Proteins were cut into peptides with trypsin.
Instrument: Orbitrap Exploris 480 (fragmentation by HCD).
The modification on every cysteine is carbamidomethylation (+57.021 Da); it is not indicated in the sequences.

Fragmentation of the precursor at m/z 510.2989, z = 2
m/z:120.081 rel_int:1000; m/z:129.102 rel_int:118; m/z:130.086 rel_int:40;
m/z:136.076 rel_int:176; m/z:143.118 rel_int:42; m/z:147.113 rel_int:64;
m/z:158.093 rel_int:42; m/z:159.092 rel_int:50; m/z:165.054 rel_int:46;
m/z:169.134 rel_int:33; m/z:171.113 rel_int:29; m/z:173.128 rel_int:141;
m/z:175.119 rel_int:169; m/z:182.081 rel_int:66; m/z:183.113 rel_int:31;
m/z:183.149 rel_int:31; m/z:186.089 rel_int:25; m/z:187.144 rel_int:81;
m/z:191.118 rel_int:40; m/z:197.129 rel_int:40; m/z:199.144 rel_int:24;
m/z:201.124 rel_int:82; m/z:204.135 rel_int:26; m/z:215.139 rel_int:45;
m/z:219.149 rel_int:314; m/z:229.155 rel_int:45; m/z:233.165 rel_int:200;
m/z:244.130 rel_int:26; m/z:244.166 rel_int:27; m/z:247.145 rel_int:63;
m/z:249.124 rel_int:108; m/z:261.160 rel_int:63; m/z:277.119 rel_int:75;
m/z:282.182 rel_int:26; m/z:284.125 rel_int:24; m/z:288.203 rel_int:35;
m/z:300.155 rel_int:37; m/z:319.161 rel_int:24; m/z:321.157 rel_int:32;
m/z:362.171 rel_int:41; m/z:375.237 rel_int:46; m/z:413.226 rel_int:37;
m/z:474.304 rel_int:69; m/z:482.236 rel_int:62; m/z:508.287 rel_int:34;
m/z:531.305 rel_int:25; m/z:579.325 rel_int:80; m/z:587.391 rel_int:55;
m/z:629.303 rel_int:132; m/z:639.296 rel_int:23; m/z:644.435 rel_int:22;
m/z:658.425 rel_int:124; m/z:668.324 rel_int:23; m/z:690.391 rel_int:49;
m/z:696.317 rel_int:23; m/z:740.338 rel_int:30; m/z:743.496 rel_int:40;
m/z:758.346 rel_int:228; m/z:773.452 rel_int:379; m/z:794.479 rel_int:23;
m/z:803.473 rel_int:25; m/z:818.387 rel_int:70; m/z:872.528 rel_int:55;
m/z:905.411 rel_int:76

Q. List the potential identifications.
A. FVDALVSIR - 0.99

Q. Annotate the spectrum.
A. 175.119 y1+ | 288.203 y2+ | 375.237 y3+ | 474.304 y4+ | 587.391 y5+ | 658.425 y6+ | 773.452 y7+ | 872.528 y8+ | 247.145 b2+ | 362.171 b3+ | 158.093 y1-NH3+ | 219.149 a2+ | 173.128 int SI-CO | 183.113 int SI-H2O | 201.124 int SI | 300.155 int DAL | 120.081 F immonium

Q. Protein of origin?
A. Glycine cleavage system P protein (GCV2, A0ABP0CST8, Sporothrix eucalyptigena), residues 980 to 988; number of other genes with the same peptide: 1.

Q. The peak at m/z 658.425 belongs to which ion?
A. The signal at m/z 658.425 corresponds to y6+, namely the last 6 residues (ALVSIR), charge 1+.

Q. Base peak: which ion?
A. Peak m/z 120.081 -> F immonium: the immonium ion of phenylalanine.